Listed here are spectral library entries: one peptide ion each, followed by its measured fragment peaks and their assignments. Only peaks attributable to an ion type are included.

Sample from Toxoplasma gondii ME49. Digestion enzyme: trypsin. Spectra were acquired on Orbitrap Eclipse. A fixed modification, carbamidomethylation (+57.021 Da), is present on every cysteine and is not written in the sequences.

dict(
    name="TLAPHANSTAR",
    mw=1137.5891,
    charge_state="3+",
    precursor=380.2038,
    ms2={86.096: (12, "immonium L/I"), 110.071: (33, "immonium H"), 112.087: (2, "immonium R-NH3"), 141.102: (7, "AP-CO internal"), 158.092: (3, "y(1)-NH3"), 169.097: (4, "AP internal"), 175.119: (12, "y(1)"), 181.109: (8, "HA-CO internal"), 187.144: (95, "a(2)"), 197.128: (1, "b(2)-H2O"), 207.124: (6, "PH-CO internal"), 209.103: (15, "HA internal"), 215.139: (9, "b(2)"), 229.130: (2, "y(2)-NH3"), 235.119: (25, "PH internal"), 246.156: (2, "y(2)"), 306.157: (7, "APH internal"), 323.146: (1, "HAN internal"), 330.177: (2, "y(3)-NH3"), 347.205: (2, "y(3)"), 369.687: (5, "y(7)-H2O 2+"), 370.179: (3, "y(7)-NH3 2+"), 410.177: (1, "HANS internal"), 417.209: (2, "y(4)-NH3"), 418.214: (4, "y(8)-H2O 2+"), 418.705: (2, "y(8)-NH3 2+"), 427.218: (29, "y(8) 2+"), 434.237: (8, "y(4)"), 453.731: (2, "y(9)-H2O 2+"), 462.737: (5, "y(9) 2+"), 530.269: (1, "y(5)-H2O"), 531.253: (5, "y(5)-NH3"), 548.280: (39, "y(5)"), 601.307: (3, "y(6)-H2O"), 602.292: (4, "y(6)-NH3"), 619.316: (100, "y(6)"), 739.349: (4, "y(7)-NH3"), 756.375: (43, "y(7)"), 853.427: (9, "y(8)")}
)
Estimated probability: 0.99

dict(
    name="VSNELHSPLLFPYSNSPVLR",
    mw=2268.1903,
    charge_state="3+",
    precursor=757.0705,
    ms2={110.071: (3, "immonium H"), 120.080: (24, "immonium F"), 136.075: (6, "immonium Y"), 175.119: (6, "y(1)"), 185.165: (10, "VL-CO internal"), 213.159: (3, "VL internal"), 233.128: (14, "PY-CO internal"), 261.124: (8, "PY internal"), 299.138: (3, "NSP internal"), 484.329: (7, "y(4)"), 516.778: (36, "y(9) 2+"), 571.354: (7, "y(5)"), 590.310: (11, "y(10) 2+"), 680.334: (4, "b(6)"), 685.400: (13, "y(6)"), 749.363: (5, "b(7)-H2O"), 755.406: (4, "y(7)-NH3"), 767.372: (19, "b(7)"), 772.433: (41, "y(7)"), 935.495: (30, "y(8)"), 977.507: (22, "b(9)"), 991.514: (8, "b(18) 2+"), 1032.549: (100, "y(9)"), 1072.577: (4, "b(10)-H2O"), 1090.590: (33, "b(10)"), 1179.614: (12, "y(10)"), 1237.660: (21, "b(11)")}
)
Estimated probability: 0.99

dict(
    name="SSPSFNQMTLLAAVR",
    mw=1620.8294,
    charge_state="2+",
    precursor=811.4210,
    ms2={101.070: (8, "immonium Q"), 120.081: (44, "immonium F"), 175.119: (51, "y(1)"), 254.112: (14, "b(3)-H2O"), 345.226: (30, "y(3)"), 416.262: (57, "y(4)"), 446.207: (23, "PSFN internal"), 529.347: (47, "y(5)"), 642.432: (28, "y(6)"), 724.390: (27, "y(13) 2+"), 743.478: (94, "y(7)"), 874.517: (93, "y(8)"), 875.523: (100, "y(8) isotope"), 1002.577: (52, "y(9)"), 1116.620: (86, "y(10)"), 1263.699: (26, "y(11)"), 1333.706: (19, "y(12)-NH3"), 1350.734: (27, "y(12)")}
)
Estimated probability: 0.99

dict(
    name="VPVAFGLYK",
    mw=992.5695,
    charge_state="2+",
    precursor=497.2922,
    ms2={84.081: (8, "immonium K-NH3"), 86.096: (19, "immonium L/I"), 120.081: (8, "immonium F"), 129.102: (14, "y(1)-H2O"), 130.086: (7, "y(1)-NH3"), 136.075: (12, "immonium Y"), 143.118: (6, "VA-CO internal"), 147.113: (11, "y(1)"), 169.133: (64, "a(2)"), 171.113: (3, "VA internal"), 197.128: (39, "b(2)"), 219.113: (2, "AF internal"), 268.165: (10, "PVA internal"), 276.134: (5, "AFG internal"), 292.165: (3, "y(2)-H2O"), 296.197: (3, "b(3)"), 310.176: (20, "y(2)"), 318.182: (4, "VAF internal"), 334.177: (2, "GLY internal"), 367.234: (2, "b(4)"), 389.219: (6, "AFGL internal"), 415.233: (2, "PVAF internal"), 423.261: (3, "y(3)"), 447.759: (75, "y(8) 2+"), 472.258: (5, "PVAFG internal"), 480.281: (12, "y(4)"), 488.287: (3, "p-H2O 2+"), 585.340: (8, "PVAFGL internal"), 627.350: (22, "y(5)"), 698.387: (100, "y(6)"), 797.455: (67, "y(7)"), 894.506: (33, "y(8)")}
)
Estimated probability: 0.99

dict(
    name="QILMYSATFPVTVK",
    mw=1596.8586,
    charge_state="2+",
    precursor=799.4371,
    ms2={101.071: (10, "a(1)"), 120.080: (13, "immonium F"), 129.102: (16, "y(1)-H2O"), 136.075: (20, "immonium Y"), 147.112: (17, "y(1)"), 169.134: (15, "PV-CO internal"), 197.128: (20, "PV internal"), 214.155: (100, "a(2)"), 224.139: (17, "b(2)-H2O"), 242.149: (61, "b(2)"), 338.208: (46, "b(3)-NH3"), 347.232: (20, "y(3)"), 355.236: (30, "b(3)"), 543.353: (71, "y(5)"), 790.938: (42, "p-NH3 2+"), 949.531: (39, "y(9)"), 1112.585: (21, "y(10)")}
)
Estimated probability: 0.99